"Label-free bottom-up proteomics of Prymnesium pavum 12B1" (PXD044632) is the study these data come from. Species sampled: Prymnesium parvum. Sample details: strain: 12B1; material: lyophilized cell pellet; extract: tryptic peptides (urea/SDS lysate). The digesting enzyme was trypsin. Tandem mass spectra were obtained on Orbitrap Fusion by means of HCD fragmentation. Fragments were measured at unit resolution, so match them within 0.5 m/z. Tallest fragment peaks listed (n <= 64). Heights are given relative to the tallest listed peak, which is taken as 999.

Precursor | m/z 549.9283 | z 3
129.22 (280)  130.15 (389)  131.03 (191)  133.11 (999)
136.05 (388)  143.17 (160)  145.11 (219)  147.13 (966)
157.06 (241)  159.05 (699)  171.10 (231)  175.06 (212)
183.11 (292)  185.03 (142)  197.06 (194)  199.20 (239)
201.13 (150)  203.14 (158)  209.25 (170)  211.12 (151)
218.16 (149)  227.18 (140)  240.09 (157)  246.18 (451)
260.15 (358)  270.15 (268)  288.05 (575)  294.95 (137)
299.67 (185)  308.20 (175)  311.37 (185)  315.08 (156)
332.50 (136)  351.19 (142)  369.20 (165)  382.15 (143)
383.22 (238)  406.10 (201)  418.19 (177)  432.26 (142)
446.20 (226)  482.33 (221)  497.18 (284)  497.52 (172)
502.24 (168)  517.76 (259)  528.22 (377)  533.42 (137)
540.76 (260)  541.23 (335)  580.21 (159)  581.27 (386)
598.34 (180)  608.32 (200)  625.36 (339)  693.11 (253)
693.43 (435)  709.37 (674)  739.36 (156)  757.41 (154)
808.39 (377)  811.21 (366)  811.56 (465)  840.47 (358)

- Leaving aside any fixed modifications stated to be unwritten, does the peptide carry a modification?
  Yep: carbamidomethylation on C10.

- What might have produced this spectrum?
  SAGHEVQVFC[Carbamidomethyl]TDAVK
Probability: 0.99
Also possible: none found

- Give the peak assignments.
  147.13,y1
159.05,b2
246.18,y2
432.26,y4
533.42,y5
581.27,b6
693.43,y6
709.37,b7
808.39,b8
840.47,y7

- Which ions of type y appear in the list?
  y1, y2, y4, y5, y6 and y7.

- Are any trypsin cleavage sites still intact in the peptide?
  Zero missed sites.